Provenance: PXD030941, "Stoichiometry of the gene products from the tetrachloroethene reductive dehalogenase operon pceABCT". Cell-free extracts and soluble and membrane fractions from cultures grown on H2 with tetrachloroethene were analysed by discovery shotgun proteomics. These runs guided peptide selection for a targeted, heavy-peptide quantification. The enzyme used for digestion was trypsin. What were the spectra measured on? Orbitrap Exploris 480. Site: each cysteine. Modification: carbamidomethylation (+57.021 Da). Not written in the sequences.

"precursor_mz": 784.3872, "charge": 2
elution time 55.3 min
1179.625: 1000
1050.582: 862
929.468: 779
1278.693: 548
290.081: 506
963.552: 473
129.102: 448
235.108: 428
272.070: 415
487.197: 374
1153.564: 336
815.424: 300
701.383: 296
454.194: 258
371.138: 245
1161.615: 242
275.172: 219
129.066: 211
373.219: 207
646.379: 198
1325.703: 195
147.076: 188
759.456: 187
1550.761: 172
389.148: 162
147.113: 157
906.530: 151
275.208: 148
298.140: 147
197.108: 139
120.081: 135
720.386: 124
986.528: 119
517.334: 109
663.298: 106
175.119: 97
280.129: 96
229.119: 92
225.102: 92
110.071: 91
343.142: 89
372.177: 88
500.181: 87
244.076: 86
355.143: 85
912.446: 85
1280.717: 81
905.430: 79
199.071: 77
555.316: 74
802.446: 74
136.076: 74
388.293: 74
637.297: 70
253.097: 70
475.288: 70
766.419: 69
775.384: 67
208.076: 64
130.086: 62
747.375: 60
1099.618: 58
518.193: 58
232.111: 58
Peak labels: y_10 1179.625, y_9 1050.582, y_11 1278.693, b_2 290.081, y_8 963.552, y_1-H2O 129.102, b_2-H2O 272.070, b_3-H2O 371.138, y_10-H2O 1161.615, y_5 646.379, y_6 759.456, b_3 389.148, y_1 147.113, y_7 906.530, y_2 275.208, imm F 120.081, y_4 517.334, int VE 229.119, int IEE 372.177, b_4-H2O 500.181, y_3 388.293, parent-H2O²⁺ 775.384, y_1-NH3 130.086, b_4 518.193
First choice: ECVESGFIEEIKK
Probability correct: 99%
Formula: C68H110N16O24S
Monoisotopic mass: 1566.7600 Da
Precursor mass error: -0.1 ppm
Bonds covered: 11 of 12
Order not shown by the fragments: E1-C2